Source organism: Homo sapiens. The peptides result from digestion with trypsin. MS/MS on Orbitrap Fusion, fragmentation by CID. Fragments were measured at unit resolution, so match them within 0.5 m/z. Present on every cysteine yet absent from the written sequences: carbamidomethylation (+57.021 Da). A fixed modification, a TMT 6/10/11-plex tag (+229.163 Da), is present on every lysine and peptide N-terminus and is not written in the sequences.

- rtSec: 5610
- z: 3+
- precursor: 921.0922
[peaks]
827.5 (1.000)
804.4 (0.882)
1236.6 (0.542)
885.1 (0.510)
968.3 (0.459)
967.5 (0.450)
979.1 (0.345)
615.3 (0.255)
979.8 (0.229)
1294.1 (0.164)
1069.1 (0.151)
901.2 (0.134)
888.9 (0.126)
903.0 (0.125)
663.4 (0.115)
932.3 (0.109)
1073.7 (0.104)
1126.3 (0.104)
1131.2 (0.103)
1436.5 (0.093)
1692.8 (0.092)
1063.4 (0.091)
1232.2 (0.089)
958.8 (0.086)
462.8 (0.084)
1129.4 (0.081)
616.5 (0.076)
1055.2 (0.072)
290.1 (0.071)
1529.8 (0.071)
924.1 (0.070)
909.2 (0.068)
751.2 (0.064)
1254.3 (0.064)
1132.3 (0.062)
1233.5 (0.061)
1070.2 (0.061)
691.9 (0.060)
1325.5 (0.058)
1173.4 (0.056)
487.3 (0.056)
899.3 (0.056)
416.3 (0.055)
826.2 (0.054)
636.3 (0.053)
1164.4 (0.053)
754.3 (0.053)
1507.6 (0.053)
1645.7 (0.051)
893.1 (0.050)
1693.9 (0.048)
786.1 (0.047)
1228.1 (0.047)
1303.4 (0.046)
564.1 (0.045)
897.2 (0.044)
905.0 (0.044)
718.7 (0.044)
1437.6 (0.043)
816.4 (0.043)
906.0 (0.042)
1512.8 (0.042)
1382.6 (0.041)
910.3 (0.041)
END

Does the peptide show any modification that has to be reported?
The answer is no.

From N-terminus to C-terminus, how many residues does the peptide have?
23 residues in total.

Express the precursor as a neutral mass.
2760.255 Da; that is (m/z − 1.00728) times 3.

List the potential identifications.
WAQPDPMAQAGFYHQPASSGDDR
Chance of being right: 99%
Could also be: n/a

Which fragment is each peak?
y2 = 290.1, y6 = 636.3, y8 = 804.4, y9 = 932.3, y10 = 1069.1, y11 = 1232.2, y13 = 1436.5, y13(2+) = 718.7, y14 = 1507.6, y14(2+) = 754.3, y18(2+) = 968.3, y20(2+) = 1073.7, y22(2+) = 1173.4, b1 = 416.3, b2 = 487.3, b3 = 615.3, b5 = 827.5, b6(2+) = 462.8, b8 = 1126.3, b10 = 1325.5, b10(2+) = 663.4, b11 = 1382.6, b11(2+) = 691.9, b12 = 1529.8, b13 = 1692.8, b15(2+) = 979.1, b17(2+) = 1063.4, b21(2+) = 1236.6, b22(2+) = 1294.1, y18-18(2+) = 958.8, y22-18(2+) = 1164.4, y21-17(2+) or y21-18(2+) = 1129.4, y10+i = 1070.2, y13+i = 1437.6, b13+i = 1693.9

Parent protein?
Dual E2 ubiquitin-conjugating enzyme/E3 ubiquitin-protein ligase BIRC6 (BIRC6, Q9NR09), residues 303 to 325.

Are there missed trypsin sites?
The peptide contains none.